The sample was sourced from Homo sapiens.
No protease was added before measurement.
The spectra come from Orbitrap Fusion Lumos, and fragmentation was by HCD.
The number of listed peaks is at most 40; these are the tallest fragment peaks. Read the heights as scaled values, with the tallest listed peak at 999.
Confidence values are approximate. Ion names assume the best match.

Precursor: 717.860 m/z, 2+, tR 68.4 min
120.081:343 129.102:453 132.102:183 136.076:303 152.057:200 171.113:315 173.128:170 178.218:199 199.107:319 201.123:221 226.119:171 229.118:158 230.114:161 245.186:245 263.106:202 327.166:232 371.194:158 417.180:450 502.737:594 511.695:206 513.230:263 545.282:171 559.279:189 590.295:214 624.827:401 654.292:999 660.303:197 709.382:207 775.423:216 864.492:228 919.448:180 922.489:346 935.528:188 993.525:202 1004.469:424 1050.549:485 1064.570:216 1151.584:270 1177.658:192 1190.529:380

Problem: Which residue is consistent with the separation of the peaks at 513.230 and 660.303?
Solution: Gap of 147.073 observed, consistent with residue mass 147.068 for phenylalanine (F).

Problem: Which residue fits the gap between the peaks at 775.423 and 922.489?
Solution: The residue mass of phenylalanine (F) is 147.068, which matches the gap of 147.066.

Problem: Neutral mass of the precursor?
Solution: It is 1433.705 Da, since (m/z − 1.00728) × 2 gives that value.

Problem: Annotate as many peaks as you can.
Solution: y1 +L at 132.102, y2 +L at 245.186, y5 +ETD at 590.295, y7 +GK at 775.423, y8 +F at 922.489, y9 +A at 993.525, y10 +G at 1050.549, y11 +T at 1151.584, y12^2 +P at 624.827, b6 at 513.230, b7 +F at 660.303, b12 at 1190.529, internal-TGA at 230.114, internal-PTGA at 327.166, imm. F at 120.081

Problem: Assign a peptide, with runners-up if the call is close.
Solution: ADPTGAFGKETDLL [firm]